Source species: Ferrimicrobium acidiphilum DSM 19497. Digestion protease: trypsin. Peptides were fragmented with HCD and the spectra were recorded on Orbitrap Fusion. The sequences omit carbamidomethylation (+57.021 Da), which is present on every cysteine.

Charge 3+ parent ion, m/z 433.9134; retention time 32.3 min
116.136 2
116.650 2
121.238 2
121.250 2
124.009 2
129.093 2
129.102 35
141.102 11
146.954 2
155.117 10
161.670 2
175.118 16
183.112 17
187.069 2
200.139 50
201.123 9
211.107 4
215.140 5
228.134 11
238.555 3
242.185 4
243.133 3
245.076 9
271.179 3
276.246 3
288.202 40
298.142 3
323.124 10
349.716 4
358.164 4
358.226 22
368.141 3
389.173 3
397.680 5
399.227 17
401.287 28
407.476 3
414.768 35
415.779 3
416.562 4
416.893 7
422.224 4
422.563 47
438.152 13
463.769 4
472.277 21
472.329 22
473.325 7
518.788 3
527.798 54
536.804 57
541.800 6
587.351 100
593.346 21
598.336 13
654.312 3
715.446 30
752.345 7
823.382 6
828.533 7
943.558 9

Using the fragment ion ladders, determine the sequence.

The precursor ion (m/z 433.9134, charge 3+) has a neutral mass of 1298.718 Da.

From the C-terminus, the y series, with water plus one proton (19.018) as its origin:
y1 175.118: +156.100 = R
y2 288.202: +113.084 = L/I
y3 401.287: +113.085 = L/I
y4 472.329: +71.042 = A
y5 587.351: +115.022 = D
y6 715.446: +128.095 = K
y7 828.533: +113.087 = L/I
y8 943.558: +115.025 = D
Taking the last y ion from MH+ leaves 356.17 = a gap, left open

These singly charged ions give only part of the sequence: [gap 356.17]DLKDALLR. I and L are not distinguished.

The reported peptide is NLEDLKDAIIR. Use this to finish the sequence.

- NLE: calculated 356.170, observed 356.17
Whole peptide: calculated 1298.719 Da, measured 1298.718.

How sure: 0.99
Assigned peaks: 587.351 (y(5)) | 536.804 (y(9)++) | 527.798 (y(9)-H2O++) | 200.139 (a(2)) | 288.202 (y(2)) | 414.768 (y(7)++) | 715.446 (y(6)) | 401.287 (y(3)) | 472.329 (y(4)) | 358.226 (y(6)++) | 593.346 (y(10)++) | 472.277 (y(8)++) | 175.118 (y(1)) | 228.134 (b(2)) | 245.076 (int(ED)) | 943.558 (y(8)) | 828.533 (y(7)) | 215.140 (int(LE-CO)) | 358.164 (int(LED)) | 242.185 (int(LK)) | 211.107 (b(2)-NH3) | 463.769 (y(8)-NH3++) | 349.716 (y(6)-NH3++) | 243.133 (int(LE)) | 271.179 (y(2)-NH3)